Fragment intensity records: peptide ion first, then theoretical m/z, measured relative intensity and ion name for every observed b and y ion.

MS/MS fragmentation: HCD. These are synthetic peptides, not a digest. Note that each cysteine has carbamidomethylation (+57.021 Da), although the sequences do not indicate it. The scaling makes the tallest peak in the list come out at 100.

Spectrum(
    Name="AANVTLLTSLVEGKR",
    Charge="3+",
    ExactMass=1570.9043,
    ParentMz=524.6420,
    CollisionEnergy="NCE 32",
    mzs=np.array([143.081, 175.119, 257.124, 294.677, 351.219, 356.193, 360.235, 394.735, 445.259, 457.241, 489.278, 501.801, 558.343, 570.325, 588.346, 608.867, 658.401, 701.430, 715.422, 750.941, 788.462, 871.488, 889.510, 984.572, 1002.594, 1115.678, 1216.726]),
    intensities=np.array([38, 11, 44, 1, 3, 7, 19, 6, 21, 2, 30, 44, 29, 1, 40, 79, 18, 22, 23, 5, 54, 3, 100, 3, 68, 16, 17]),
    ion=["b2", "y1", "b3", "y5^2", "y6^2", "b4", "y3", "y7^2", "y8^2", "b5", "y4", "y9^2", "y10^2", "b6", "y5", "y11^2", "y12^2", "y6", "y13^2", "y14^2", "y7", "b9", "y8", "b10", "y9", "y10", "y11"]
)

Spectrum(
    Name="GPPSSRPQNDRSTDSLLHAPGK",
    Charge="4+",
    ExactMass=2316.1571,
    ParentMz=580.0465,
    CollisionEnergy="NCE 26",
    mzs=np.array([147.113, 155.081, 255.145, 301.187, 372.224, 411.745, 509.283, 649.321, 660.340, 673.000, 689.351, 721.702, 724.358, 748.348, 791.864, 848.406, 904.948]),
    intensities=np.array([1, 9, 3, 4, 1, 2, 2, 1, 2, 2, 6, 100, 1, 3, 2, 3, 3]),
    ion=["y1", "b2", "y5^2", "y3", "y4", "y8^2", "y5", "b18^3", "y18^3", "b19^3", "y19^3", "y20^3", "b21^3", "b14^2", "b15^2", "b16^2", "b17^2"]
)

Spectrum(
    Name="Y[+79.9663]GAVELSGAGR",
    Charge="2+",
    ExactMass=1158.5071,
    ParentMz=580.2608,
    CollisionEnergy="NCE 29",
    mzs=np.array([175.119, 232.140, 301.058, 303.178, 360.199, 372.096, 447.231, 471.164, 560.315, 600.207, 689.358, 713.291, 788.426, 857.344, 859.463, 916.485, 928.381]),
    intensities=np.array([4, 6, 36, 4, 16, 53, 44, 8, 47, 7, 100, 3, 42, 6, 6, 4, 3]),
    ion=["y1", "y2", "b2", "y3", "y4", "b3", "y5", "b4", "y6", "b5", "y7", "b6", "y8", "b8", "y9", "y10", "b9"]
)

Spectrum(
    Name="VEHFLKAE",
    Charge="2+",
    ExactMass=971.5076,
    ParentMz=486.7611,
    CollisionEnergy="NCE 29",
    mzs=np.array([148.060, 219.098, 229.118, 347.193, 366.177, 372.706, 413.235, 437.227, 460.277, 513.246, 607.345, 626.330, 744.404, 825.462, 873.446]),
    intensities=np.array([19, 18, 12, 14, 24, 100, 10, 15, 19, 12, 25, 13, 23, 3, 5]),
    ion=["y1", "y2", "b2", "y3", "b3", "y6^2", "b7^2", "y7^2", "y4", "b4", "y5", "b5", "y6", "b7", "y7"]
)

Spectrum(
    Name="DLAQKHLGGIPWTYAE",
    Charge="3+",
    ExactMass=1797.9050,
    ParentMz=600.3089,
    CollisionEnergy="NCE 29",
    mzs=np.array([148.060, 219.098, 229.118, 300.155, 382.161, 432.240, 460.751, 483.209, 517.293, 565.819, 658.859, 709.383, 766.341, 785.904, 790.915, 806.452, 826.433, 863.473, 920.495, 1033.579]),
    intensities=np.array([100, 100, 18, 11, 13, 1, 4, 2, 16, 13, 24, 87, 4, 2, 25, 5, 8, 2, 5, 42]),
    ion=["y1", "y2", "b2", "b3", "y3", "b8^2", "b9^2", "y4", "b10^2", "b11^2", "b12^2", "b13^2", "y6", "y14^2", "b14^2", "b7", "b15^2", "b8", "b9", "b10"]
)

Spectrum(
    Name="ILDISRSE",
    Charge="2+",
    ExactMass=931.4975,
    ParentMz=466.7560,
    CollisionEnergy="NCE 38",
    mzs=np.array([227.175, 235.092, 342.202, 391.194, 478.226, 591.310, 706.337, 819.421]),
    intensities=np.array([10, 5, 6, 3, 22, 57, 100, 36]),
    ion=["b2", "y2", "b3", "y3", "y4", "y5", "y6", "y7"]
)

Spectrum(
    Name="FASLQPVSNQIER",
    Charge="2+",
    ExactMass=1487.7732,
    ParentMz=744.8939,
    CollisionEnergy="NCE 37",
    mzs=np.array([175.119, 219.113, 304.162, 306.145, 417.246, 419.229, 471.754, 545.304, 547.287, 659.347, 746.379, 845.448, 942.500, 1070.559, 1183.643, 1270.675]),
    intensities=np.array([12, 27, 3, 26, 3, 2, 2, 3, 1, 4, 13, 6, 100, 12, 2, 3]),
    ion=["y1", "b2", "y2", "b3", "y3", "b4", "y8^2", "y4", "b5", "y5", "y6", "y7", "y8", "y9", "y10", "y11"]
)

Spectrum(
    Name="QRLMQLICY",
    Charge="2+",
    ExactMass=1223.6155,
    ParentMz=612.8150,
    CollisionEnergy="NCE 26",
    mzs=np.array([182.081, 285.167, 329.179, 342.112, 385.721, 442.263, 455.196, 522.278, 529.292, 568.280, 657.350, 696.339, 770.434, 883.518, 1043.549]),
    intensities=np.array([6, 1, 3, 78, 12, 8, 6, 6, 5, 1, 12, 1, 34, 100, 8]),
    ion=["y1", "b2", "b5^2", "y2", "b6^2", "b7^2", "y3", "b8^2", "b4", "y4", "b5", "y5", "b6", "b7", "b8"]
)

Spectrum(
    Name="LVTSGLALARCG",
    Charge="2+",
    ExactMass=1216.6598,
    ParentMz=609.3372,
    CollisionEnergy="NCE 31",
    mzs=np.array([213.160, 236.070, 314.207, 392.171, 452.737, 458.261, 463.208, 503.261, 571.345, 576.292, 642.382, 647.329, 760.413, 817.435, 904.467, 982.604, 1005.515, 1104.583]),
    intensities=np.array([50, 7, 12, 12, 1, 5, 30, 4, 3, 36, 4, 70, 19, 40, 42, 5, 100, 6]),
    ion=["b2", "y2", "b3", "y3", "y9^2", "b5", "y4", "y10^2", "b6", "y5", "b7", "y6", "y7", "y8", "y9", "b10", "y10", "y11"]
)

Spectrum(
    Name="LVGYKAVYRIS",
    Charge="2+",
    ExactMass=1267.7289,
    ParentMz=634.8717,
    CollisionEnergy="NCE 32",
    mzs=np.array([106.050, 213.160, 219.134, 270.181, 375.235, 418.753, 433.245, 500.285, 525.808, 528.795, 538.298, 561.340, 578.330, 582.350, 632.377, 637.367, 708.404, 731.445, 836.499, 999.562, 1056.584, 1155.652]),
    intensities=np.array([1, 28, 2, 27, 6, 17, 6, 8, 18, 56, 22, 3, 42, 7, 5, 34, 100, 6, 57, 12, 88, 5]),
    ion=["y1", "b2", "y2", "b3", "y3", "y7^2", "b4", "y8^2", "b9^2", "y9^2", "y4", "b5", "y10^2", "b10^2", "b6", "y5", "y6", "b7", "y7", "y8", "y9", "y10"]
)

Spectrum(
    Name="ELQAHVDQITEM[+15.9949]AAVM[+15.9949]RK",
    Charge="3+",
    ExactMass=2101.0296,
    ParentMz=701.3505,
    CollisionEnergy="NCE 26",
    mzs=np.array([243.134, 371.193, 534.762, 579.289, 620.355, 691.392, 712.847, 762.381, 830.911, 866.429, 921.442, 930.459]),
    intensities=np.array([20, 20, 20, 20, 40, 20, 40, 40, 80, 100, 40, 60]),
    ion=["b2", "b3", "y9^2", "b5", "y5", "y6", "y12^2", "y13^2", "y14^2", "y15^2", "b8", "y16^2"]
)